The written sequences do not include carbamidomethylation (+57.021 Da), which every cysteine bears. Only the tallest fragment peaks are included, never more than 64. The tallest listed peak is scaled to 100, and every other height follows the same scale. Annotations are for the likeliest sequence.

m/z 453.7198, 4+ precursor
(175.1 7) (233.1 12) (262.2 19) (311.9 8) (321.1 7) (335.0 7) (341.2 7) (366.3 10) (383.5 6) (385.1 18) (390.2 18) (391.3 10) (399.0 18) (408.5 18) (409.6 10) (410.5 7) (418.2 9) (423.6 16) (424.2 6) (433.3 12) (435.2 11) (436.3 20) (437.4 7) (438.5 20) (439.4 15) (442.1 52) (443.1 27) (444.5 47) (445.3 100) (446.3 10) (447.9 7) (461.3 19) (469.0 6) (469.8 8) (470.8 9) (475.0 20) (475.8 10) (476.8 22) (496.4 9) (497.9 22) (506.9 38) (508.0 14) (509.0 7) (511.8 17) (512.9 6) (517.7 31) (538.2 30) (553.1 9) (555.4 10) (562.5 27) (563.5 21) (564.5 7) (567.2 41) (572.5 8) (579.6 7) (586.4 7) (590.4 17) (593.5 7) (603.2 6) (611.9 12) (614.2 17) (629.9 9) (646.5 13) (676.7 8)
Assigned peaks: 506.9 [y9++] | 562.5 [b10++] | 461.3 [y4] | 262.2 [y2] | 385.1 [b3] | 390.2 [y3] | 614.2 [y11++] | 590.4 [y5] | 423.6 [y8++] | 611.9 [b11++] | 586.4 [b5] | 175.1 [y1]
Sequence: RLDSNTLEGVVEAQSR + a calcium ion in place of two protons (+37.947 Da) (site open) (0.90)
Protein: Uncharacterized protein (Tb08.28L1.320, Q57YY3) | Taxon: Trypanosoma brucei | Neutral mass: 1810.850 Da

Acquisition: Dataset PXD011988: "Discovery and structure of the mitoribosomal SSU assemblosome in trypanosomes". The biological source of the sample is Trypanosoma brucei brucei TREU927. Experimental condition: strain: TREU927; material: affinity-purified mitoribosomal small subunit assembly intermediate. Proteins were proteolysed with trypsin. The mass spectrometer used for acquisition was LTQ Orbitrap Elite. The fragment scans are low resolution (about ±0.5 m/z).